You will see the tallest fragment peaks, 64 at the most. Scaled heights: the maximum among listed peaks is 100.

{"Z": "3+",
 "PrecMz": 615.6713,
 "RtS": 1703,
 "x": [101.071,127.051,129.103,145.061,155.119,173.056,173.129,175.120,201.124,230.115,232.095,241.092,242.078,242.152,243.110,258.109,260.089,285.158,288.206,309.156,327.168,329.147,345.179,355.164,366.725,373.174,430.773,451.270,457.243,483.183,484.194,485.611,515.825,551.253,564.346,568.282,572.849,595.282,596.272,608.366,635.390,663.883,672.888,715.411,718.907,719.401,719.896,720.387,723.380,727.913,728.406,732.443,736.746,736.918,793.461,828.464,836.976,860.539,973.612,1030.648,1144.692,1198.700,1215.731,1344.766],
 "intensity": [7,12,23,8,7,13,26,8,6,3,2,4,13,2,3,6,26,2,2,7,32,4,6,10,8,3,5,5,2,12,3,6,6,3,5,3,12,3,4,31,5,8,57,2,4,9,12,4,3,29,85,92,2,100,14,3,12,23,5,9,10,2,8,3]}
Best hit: none found
Measured neutral mass: 1843.992 Da

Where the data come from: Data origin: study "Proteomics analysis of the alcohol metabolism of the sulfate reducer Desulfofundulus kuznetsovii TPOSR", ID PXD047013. This sample is of Desulfofundulus sp. TPOSR origin. Sample conditions: strain: TPOSR (DSM 110707); genome: GCF_011393055.1; material: cells; treatment: lactate (20 mM) as electron donor; time: mid-exponential phase. The proteins had been digested by trypsin. Fragment spectra were generated by HCD and measured on Orbitrap Exploris 480.